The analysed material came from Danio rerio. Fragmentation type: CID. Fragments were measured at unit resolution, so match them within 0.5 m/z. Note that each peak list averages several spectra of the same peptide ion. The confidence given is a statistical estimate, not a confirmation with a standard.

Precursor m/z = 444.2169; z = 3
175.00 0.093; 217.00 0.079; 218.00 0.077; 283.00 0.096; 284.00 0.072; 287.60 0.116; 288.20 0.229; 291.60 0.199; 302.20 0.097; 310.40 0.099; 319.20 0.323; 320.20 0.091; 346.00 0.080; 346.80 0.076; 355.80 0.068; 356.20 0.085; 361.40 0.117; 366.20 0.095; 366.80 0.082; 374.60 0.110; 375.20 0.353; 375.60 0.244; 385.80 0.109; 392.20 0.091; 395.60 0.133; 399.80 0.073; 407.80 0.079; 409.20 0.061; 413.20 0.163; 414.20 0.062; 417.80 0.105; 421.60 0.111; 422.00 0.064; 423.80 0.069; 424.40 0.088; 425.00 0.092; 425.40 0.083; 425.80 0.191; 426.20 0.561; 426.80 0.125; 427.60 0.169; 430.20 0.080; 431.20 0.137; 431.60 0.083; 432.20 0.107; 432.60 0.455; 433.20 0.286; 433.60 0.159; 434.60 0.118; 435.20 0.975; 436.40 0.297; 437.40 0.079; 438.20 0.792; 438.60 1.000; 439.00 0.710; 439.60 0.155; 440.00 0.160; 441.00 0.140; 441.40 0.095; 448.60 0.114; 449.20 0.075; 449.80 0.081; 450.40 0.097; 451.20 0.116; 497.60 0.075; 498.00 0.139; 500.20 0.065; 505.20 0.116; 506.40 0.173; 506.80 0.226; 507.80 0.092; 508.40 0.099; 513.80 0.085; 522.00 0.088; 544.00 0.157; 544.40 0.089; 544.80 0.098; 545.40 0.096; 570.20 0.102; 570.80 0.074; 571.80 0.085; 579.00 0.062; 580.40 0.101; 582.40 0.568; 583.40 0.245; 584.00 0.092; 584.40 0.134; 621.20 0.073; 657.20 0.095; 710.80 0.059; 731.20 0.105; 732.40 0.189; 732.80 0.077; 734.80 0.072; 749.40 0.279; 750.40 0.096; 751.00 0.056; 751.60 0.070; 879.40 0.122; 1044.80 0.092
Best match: NGFMGNQFFLR
Confidence: almost certain, 99%
Modifications: none; Formula: C61H87N17O15S; Theoretical neutral mass: 1329.6288 Da; Share of listed intensity explained: 32%; Cleavages seen: 8 of 10
Annotation: 175.00 [y1]; 288.20 [y2]; 302.20 [b3-NH3 or b6-H2O(2+)]; 319.20 [b3]; 355.80 [y5(2+)]; 375.20 [b7(2+)]; 435.20 [y3]; 436.40 [y3+i]; 438.60 [precursor-H2O(3+)]; 441.40 [y7(2+)]; 506.80 [y8(2+)]; 579.00 [b10(2+)]; 580.40 [y9(2+)]; 582.40 [y4]; 583.40 [y4+i]; 621.20 [b6]; 749.40 [b7]; 750.40 [b7+i]